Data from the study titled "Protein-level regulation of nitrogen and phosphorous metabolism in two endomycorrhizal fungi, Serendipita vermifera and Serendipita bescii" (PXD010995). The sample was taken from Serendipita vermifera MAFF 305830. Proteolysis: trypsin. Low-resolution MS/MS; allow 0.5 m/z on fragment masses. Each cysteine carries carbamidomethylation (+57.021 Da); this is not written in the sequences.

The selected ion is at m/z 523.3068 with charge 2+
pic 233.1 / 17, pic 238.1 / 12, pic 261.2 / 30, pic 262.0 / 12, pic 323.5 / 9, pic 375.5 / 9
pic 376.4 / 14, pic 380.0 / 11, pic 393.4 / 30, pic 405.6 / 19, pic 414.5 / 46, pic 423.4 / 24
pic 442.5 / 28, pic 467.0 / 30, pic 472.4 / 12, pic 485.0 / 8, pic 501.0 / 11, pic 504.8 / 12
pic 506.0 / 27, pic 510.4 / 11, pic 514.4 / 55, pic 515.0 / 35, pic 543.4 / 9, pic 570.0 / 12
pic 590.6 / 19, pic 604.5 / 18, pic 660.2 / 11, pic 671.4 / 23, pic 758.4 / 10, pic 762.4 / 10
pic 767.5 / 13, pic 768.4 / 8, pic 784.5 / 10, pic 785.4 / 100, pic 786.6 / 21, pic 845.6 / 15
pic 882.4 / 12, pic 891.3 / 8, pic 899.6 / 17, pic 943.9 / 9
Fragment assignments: y4 = 442.5, y5 = 543.4, y6 = 671.4, y7 = 785.4, y7++ = 393.4, y8++ = 467.0, b2 = 261.2, b3 = 375.5, b5 = 604.5, b8 = 899.6, y7-H2O = 767.5, b8-NH3 = 882.4, a2 = 233.1, parent-H2O++ = 514.4, y7-H2O M+1 = 768.4, y7 M+1 = 786.6
Proposed peptides:
1) LFNQTPVVK (0.99)
PTMs: none | Molecular formula: C49H80N12O13 | Monoisotopic mass: 1044.5968 Da | Bonds covered: 6 of 8 | Species: Serendipita vermifera | Measured neutral mass: 1044.599 Da | Order not fixed by the main ion series: P6-V8